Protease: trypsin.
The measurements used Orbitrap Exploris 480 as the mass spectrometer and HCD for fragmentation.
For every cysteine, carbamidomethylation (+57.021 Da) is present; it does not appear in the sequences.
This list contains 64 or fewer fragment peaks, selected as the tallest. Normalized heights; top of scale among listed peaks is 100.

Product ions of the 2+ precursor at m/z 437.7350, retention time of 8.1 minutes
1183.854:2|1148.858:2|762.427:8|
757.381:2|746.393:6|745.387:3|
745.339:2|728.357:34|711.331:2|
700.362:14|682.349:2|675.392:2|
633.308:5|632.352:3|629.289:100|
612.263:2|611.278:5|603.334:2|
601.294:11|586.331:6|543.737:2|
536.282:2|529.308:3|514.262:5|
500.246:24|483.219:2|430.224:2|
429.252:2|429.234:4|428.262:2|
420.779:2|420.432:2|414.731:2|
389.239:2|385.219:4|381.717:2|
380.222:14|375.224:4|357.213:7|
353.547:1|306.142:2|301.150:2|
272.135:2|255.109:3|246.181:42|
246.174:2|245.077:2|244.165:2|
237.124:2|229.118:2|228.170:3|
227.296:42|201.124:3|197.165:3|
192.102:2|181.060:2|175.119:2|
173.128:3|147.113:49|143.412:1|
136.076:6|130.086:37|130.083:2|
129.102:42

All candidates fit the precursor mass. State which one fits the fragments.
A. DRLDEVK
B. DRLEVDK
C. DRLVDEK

Result: A, DRLDEVK. How many b and y ions does each candidate match? 10 for A, 7 for B and 6 for C.

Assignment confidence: 99%
Ion assignments:
- 129.10: y1-H2O+
- 130.09: y1-NH3+
- 147.11: y1+
- 201.12: internal-LD-CO
- 228.17: y2-H2O+
- 229.12: internal-LD
- 245.08: internal-DE
- 246.18: y2+
- 255.11: b2-NH3+
- 272.14: b2+
- 306.14: b5-H2O++
- 357.21: y3-H2O+
- 375.22: y3+
- 380.22: y6++
- 385.22: b3+
- 483.22: b4-NH3+
- 500.25: b4+
- 514.26: internal-RLDE
- 601.29: a5+
- 603.33: y5+
- 611.28: b5-H2O+
- 612.26: b5-NH3+
- 629.29: b5+
- 700.36: a6+
- 711.33: b6-NH3+
- 728.36: b6+